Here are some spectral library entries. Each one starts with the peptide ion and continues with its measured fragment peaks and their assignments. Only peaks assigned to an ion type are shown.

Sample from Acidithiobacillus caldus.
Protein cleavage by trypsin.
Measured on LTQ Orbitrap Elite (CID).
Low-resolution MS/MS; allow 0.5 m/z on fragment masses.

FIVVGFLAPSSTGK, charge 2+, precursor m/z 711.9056
233.32 15 a2
261.28 19 b2
360.22 25 b3
431.28 19 a4
459.30 16 b4
516.36 20 b5
576.35 95 y6
577.34 25 y6 13C
582.06 28 y12(2+)
647.41 100 y7
648.36 28 y7 13C
663.37 45 b6
703.28 49 p-H2O(2+)
743.44 19 y8-NH3
748.53 19 a7
760.49 49 y8
761.48 14 y8 13C
776.52 54 b7
777.56 27 b7 13C
847.59 73 b8
848.52 36 b8 13C
907.59 32 y9
908.58 16 y9 13C
964.60 81 y10
965.54 36 y10 13C
1063.71 39 y11
1064.68 21 y11 13C
Certainty: confident, 99%

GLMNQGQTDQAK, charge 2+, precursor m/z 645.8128
461.23 12 y4
495.29 22 y9(2+)
527.28 14 b5-NH3
544.27 21 b5
560.85 65 y10(2+)
562.33 24 y5
584.25 10 b6-NH3
601.30 100 b6
602.27 44 b6 13C
637.16 81 p-H2O(2+)
690.37 7 y6
747.43 79 y7
748.37 10 y7 13C
858.48 9 y8-NH3
875.46 17 y8
989.52 31 y9
990.55 11 y9 13C
Certainty: confident, 99%

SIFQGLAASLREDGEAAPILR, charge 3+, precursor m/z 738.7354
288.20 16 y2
498.35 30 y4
569.39 23 y5
614.01 15 y11(2+)
640.47 30 y6
646.35 11 b6
670.61 19 y12(2+)
672.25 87 y19(3+)
714.02 39 y13(2+)
749.69 55 y14(2+)
778.95 11 b15-H2O(2+)
785.20 81 y15(2+)
788.12 53 b15(2+)
823.33 16 b16(2+)
841.76 26 y16(2+)
857.51 11 b9-H2O
859.19 52 b17(2+)
870.24 100 y17(2+)
907.56 14 b18(2+)
934.26 32 y18(2+)
963.76 53 b19(2+)
1007.72 48 y19(2+)
Certainty: confident, 99%

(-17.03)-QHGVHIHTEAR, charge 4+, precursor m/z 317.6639
110.00 21 Imm-H
175.06 35 y1
221.04 47 a2
246.15 78 y2
249.09 45 b2
271.69 14 b5(2+)
363.91 14 y6(2+)
375.18 50 y3
396.94 100 b7(2+)
Certainty: confident, 99%

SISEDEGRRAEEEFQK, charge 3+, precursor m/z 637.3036
422.24 4 y3
515.83 4 b9(2+)
532.32 3 b5
625.75 20 y10(2+)
680.60 16 b12(2+)
690.15 29 y11(2+)
745.14 46 b13(2+)
818.67 44 b14(2+)
855.50 28 y14(2+)
882.78 100 b15(2+)
Certainty: confident, 99%